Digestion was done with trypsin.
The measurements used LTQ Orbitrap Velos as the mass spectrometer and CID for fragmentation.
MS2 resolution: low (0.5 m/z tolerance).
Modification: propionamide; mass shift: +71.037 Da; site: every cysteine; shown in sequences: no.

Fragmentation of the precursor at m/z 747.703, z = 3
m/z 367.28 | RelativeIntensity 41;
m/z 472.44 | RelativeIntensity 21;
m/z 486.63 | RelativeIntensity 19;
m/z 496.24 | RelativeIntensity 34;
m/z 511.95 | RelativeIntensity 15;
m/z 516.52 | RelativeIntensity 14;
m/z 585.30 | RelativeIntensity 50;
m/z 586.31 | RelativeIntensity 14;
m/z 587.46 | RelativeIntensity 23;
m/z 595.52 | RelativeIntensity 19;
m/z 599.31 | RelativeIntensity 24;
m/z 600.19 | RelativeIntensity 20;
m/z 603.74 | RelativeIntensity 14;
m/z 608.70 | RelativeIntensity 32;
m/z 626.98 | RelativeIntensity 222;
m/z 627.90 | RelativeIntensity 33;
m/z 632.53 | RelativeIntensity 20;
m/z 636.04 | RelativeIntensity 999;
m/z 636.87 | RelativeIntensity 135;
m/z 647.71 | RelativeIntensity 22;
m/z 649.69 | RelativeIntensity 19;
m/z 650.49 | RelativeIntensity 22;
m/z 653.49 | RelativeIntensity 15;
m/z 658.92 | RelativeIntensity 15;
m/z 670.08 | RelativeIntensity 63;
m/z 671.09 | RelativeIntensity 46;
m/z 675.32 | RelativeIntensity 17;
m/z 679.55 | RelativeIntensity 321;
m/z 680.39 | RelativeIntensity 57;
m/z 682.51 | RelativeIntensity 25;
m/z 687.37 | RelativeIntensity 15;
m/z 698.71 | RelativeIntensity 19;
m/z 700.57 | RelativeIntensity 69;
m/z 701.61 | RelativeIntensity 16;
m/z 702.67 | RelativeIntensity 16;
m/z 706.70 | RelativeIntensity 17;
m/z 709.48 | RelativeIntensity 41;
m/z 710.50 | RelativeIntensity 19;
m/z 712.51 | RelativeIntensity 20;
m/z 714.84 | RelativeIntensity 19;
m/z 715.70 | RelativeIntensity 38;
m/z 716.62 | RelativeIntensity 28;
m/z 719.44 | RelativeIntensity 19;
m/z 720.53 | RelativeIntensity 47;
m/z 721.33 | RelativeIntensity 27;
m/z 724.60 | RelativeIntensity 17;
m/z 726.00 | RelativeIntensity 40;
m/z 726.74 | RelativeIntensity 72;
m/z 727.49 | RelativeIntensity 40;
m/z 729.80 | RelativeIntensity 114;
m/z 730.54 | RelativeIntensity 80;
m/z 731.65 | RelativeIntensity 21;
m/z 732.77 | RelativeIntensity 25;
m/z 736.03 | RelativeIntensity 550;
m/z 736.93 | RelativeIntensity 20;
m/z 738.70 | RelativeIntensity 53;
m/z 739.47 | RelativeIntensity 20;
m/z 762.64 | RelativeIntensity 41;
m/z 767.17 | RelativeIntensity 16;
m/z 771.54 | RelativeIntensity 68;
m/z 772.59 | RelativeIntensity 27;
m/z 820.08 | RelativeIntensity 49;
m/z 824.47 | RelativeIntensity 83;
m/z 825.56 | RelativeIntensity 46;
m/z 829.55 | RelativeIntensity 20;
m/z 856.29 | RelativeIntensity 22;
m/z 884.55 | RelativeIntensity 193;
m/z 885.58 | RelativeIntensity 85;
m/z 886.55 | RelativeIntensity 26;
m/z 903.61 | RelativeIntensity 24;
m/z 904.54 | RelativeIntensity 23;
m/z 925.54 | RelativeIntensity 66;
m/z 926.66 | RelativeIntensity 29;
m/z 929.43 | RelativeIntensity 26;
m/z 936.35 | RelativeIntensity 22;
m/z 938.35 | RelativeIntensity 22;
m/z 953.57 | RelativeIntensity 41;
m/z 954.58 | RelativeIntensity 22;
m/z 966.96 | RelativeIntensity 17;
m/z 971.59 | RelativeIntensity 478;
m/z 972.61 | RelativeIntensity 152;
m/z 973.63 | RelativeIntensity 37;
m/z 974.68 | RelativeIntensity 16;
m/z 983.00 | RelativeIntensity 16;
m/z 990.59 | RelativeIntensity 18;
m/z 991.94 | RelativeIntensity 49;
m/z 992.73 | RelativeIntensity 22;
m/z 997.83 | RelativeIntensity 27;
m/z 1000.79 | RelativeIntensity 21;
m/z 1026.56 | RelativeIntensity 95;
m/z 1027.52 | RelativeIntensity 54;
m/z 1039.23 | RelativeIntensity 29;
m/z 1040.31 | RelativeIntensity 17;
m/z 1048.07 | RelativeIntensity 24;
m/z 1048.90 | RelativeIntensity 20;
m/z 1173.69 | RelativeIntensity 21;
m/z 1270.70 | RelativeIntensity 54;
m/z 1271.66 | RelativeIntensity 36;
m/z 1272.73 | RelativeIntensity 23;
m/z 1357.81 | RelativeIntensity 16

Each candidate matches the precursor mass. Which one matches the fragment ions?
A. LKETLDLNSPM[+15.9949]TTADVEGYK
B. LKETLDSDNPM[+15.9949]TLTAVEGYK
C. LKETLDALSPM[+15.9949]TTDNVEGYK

LKETLDALSPM[+15.9949]TTDNVEGYK (C). Matched b and y fragment ions: 18 for A, 16 for B and 29 for C.

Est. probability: 99%
Annotation: [(636.04, "y11++"), (736.03, "y13++"), (971.59, "b9"), (679.55, "y12++"), (626.98, "y11-H2O++"), (884.55, "b8"), (972.61, "b9 isotope"), (1026.56, "y9"), (824.47, "y7"), (925.54, "y8"), (1027.52, "y9 isotope"), (1270.70, "y11"), (825.56, "y7 isotope"), (953.57, "b9-H2O"), (367.28, "y3"), (1271.66, "y11 isotope"), (496.24, "y4"), (926.66, "y8 isotope"), (682.51, "b6-H2O"), (1048.07, "b19++"), (587.46, "y10++"), (472.44, "b4"), (1173.69, "y10")]